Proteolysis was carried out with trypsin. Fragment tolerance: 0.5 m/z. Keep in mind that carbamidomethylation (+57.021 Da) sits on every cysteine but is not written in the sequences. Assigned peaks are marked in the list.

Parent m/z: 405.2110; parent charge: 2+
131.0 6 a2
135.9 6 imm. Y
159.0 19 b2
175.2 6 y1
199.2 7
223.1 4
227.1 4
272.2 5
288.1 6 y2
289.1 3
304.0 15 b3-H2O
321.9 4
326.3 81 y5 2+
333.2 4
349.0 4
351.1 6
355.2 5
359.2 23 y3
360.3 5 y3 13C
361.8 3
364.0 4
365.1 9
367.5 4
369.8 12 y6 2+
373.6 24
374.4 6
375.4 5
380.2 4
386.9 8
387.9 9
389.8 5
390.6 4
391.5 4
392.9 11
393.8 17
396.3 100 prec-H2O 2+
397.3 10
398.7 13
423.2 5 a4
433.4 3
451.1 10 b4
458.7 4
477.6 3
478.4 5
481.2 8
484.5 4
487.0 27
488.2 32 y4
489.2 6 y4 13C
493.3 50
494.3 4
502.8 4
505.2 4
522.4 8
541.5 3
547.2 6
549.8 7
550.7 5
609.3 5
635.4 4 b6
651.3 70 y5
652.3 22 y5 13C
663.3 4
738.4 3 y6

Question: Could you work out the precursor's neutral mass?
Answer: 808.407 Da, found by subtracting 1.00728 from the m/z and multiplying the difference by 2.

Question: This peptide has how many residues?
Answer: Residues: 7.

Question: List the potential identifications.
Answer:
* ASYEALR: very high

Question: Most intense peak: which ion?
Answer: The signal at m/z 396.3 is annotated prec-H2O 2+: the whole peptide after loss of water.

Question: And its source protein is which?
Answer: AAA+ ATPase domain-containing protein (CHLRE_09g398550v5, A0A2K3DD00), residues 1054 to 1060 (not unique: other genes encoding it, 1).